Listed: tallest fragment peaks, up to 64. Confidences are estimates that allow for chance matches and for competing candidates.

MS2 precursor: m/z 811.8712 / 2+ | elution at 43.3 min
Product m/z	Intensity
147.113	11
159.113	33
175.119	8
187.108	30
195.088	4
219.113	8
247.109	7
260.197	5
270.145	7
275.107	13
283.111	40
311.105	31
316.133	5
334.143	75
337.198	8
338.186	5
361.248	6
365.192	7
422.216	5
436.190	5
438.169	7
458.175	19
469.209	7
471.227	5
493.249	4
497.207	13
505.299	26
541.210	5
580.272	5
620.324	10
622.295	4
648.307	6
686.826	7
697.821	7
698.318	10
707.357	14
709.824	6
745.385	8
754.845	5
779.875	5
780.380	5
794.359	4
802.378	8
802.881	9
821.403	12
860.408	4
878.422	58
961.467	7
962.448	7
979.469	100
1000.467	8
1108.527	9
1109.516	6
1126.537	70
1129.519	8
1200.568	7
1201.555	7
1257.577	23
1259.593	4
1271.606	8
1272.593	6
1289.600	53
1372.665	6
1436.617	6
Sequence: SVM(+15.99)YFTGNSDGSTIK
ID confidence: 99%
Molecular formula: C69H107N17O26S
Calculated monoisotopic mass: 1621.7294 Da
Precursor mass error: -0.9 ppm
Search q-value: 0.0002
From protein: Coagulation factor V (F5, O88783)
Ion assignments: {"y1": 147.113, "y2": 260.197, "y3": 361.248, "y5": 505.299, "y6": 620.324, "y7": 707.357, "y8": 821.403, "y9": 878.422, "y10": 979.469, "y11": 1126.537, "y12": 1289.600, "b2": 187.108, "b3": 334.143, "b4": 497.207, "y9-H2O": 860.408, "y10-H2O": 961.467, "y10-NH3": 962.448, "y11-H2O": 1108.527, "y11-NH3": 1109.516, "b3-CH4SO": 270.145, "b3-H2O": 316.133, "b5-CH4SO": 580.272, "a2": 159.113, "a4": 469.209, "prec-CH4SO(2+)": 779.875, "int(VM(+15.99))": 247.109, "int(M(+15.99)Y-CO)": 283.111, "int(M(+15.99)Y)": 311.105, "int(M(+15.99)YF)": 458.175, "prec-CH4SO(2+) 13C": 780.380}

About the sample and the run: Organism: Mus musculus. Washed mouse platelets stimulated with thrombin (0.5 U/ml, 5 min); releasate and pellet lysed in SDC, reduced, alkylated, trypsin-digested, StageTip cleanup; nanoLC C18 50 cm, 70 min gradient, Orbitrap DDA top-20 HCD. Cleavage enzyme: trypsin. The fragmentation method was HCD, and the measurements were made on Q Exactive HF.